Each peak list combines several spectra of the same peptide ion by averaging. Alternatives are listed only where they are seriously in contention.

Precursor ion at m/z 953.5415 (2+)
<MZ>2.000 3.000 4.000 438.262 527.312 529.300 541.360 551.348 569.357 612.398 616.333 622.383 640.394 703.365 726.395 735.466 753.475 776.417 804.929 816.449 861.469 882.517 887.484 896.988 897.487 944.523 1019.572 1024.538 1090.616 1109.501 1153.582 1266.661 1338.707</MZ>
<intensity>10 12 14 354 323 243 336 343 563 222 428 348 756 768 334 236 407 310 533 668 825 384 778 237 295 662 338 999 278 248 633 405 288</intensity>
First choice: LALGTLALEHALSSGSPIR
Confidence: 0.99
Chemical formula: C84H144N24O26
Calculated mass: 1905.0684 Da
Intensity explained: 91%
Matched peaks: 438.262: b5-H2O+; 529.300: y5+; 541.360: a6+; 551.348: b6-H2O+; 569.357: b6+; 612.398: a7+; 616.333: y6+; 622.383: b7-H2O+; 640.394: b7+; 703.365: y7+; 735.466: b8-H2O+; 753.475: b8+; 776.417: y15++; 804.929: y16++; 816.449: y8+; 861.469: y17++; 882.517: b9+; 887.484: y9+; 896.988: y18++; 897.487: y18++ M+1; 944.523: parent-H2O++; 1019.572: b10+; 1024.538: y10+; 1090.616: b11+; 1153.582: y11+; 1266.661: y12+

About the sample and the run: Biological source: Zea mays. Peptide fragmentation: CID.